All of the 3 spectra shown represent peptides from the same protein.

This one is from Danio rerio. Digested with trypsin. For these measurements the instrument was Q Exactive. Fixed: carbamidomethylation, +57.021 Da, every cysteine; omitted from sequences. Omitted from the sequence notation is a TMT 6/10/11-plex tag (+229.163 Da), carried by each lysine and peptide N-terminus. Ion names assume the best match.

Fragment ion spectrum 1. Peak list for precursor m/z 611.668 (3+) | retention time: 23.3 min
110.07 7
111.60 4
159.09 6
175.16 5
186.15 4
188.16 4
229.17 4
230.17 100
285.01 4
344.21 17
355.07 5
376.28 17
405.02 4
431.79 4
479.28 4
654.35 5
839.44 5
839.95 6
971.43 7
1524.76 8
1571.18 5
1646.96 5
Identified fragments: intact tag 230.17, y1 376.28, b1 344.21, b6 971.43, b3 654.35, y3^2+ 431.79, a2 479.28
Assignment: NYFSDDEKK, confident, 99%

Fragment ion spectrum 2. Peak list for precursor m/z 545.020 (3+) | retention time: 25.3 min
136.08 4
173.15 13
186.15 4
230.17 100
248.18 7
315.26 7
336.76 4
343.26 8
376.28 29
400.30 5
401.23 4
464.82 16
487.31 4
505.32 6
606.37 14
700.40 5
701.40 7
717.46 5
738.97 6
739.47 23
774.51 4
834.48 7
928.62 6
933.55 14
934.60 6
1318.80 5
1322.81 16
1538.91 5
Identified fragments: intact tag 230.17, y1 376.28, b4^2+ 464.82, y6 933.55, y3 606.37, b1 343.26, y5 834.48, a1 315.26, b4 928.62, y2 505.32, b3^2+ 400.30, y2-H2O 487.31
Assignment: LKVEVTEK, confident, 99%

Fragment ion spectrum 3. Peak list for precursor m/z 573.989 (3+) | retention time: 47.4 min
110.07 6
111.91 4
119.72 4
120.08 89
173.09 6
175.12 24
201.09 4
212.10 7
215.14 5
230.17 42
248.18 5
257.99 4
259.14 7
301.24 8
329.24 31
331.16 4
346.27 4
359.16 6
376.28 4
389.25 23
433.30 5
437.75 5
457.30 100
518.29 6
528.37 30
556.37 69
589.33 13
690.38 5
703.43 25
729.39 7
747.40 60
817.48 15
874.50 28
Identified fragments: b2 457.30, imm F 120.08, b3 556.37, y7 747.40, intact tag 230.17, b1 329.24, a3 528.37, b6 874.50, b4 703.43, y1 175.12, y3 389.25, b5 817.48, y5 589.33, a1 301.24, y2-NH3 259.14, y7-H2O 729.39, int(TA) 173.09, int(GTAE) 359.16, y4 518.29, y6 690.38, int(LT) 215.14, int(AE) 201.09
Assignment: VQVFNGVGTAELTR, confident, 99%

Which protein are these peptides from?
Complement C3a, tandem duplicate 3 (c3a.3, F1QX13).